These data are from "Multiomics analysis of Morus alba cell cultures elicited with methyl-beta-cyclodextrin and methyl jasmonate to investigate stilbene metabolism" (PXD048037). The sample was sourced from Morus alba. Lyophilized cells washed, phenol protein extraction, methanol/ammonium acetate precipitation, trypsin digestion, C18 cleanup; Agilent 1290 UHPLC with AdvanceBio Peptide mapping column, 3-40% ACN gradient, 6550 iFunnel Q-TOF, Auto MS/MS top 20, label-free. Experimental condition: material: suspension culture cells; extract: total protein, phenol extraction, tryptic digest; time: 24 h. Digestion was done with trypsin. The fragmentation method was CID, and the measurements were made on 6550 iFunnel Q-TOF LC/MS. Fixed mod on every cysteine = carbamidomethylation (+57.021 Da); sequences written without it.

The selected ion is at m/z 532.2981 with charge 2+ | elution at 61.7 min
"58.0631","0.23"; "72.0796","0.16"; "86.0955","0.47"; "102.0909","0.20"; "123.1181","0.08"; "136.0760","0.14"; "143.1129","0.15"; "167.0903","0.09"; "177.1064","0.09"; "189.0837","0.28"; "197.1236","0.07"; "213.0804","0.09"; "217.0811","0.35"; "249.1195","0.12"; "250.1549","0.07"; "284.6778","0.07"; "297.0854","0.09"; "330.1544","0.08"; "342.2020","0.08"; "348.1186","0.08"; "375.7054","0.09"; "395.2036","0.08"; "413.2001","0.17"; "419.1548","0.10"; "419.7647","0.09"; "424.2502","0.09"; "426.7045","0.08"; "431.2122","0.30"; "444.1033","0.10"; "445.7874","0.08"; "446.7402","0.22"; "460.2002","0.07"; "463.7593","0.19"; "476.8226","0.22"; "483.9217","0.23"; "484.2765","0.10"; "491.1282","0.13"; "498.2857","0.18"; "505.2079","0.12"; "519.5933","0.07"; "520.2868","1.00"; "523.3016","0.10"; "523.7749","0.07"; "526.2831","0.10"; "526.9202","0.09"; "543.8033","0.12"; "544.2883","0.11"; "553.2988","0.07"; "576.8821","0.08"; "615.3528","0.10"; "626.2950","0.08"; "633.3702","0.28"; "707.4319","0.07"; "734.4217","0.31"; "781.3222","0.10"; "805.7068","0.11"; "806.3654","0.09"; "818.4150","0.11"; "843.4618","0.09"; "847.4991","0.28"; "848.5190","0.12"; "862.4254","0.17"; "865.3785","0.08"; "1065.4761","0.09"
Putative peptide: SELTIPTFR (probable)
Formula: C48H78N12O15
Calculated monoisotopic mass: 1062.5710 Da
Bond coverage: 4 of 8
Observed mass: 1062.582 Da
Peptide ends: one end was not made by the enzyme
Stretches of unproven order: S1-E2, P6-R9
Ions assigned: [(520.29, "y(4)"), (633.37, "y(5)"), (734.42, "y(6)"), (847.50, "y(7)"), (424.25, "y(7)++"), (217.08, "b(2)"), (431.21, "b(4)"), (615.35, "y(5)-H2O"), (413.20, "b(4)-H2O"), (526.28, "b(5)-H2O"), (189.08, "a(2)"), (523.77, "parent-NH3++"), (86.10, "L/I immonium")]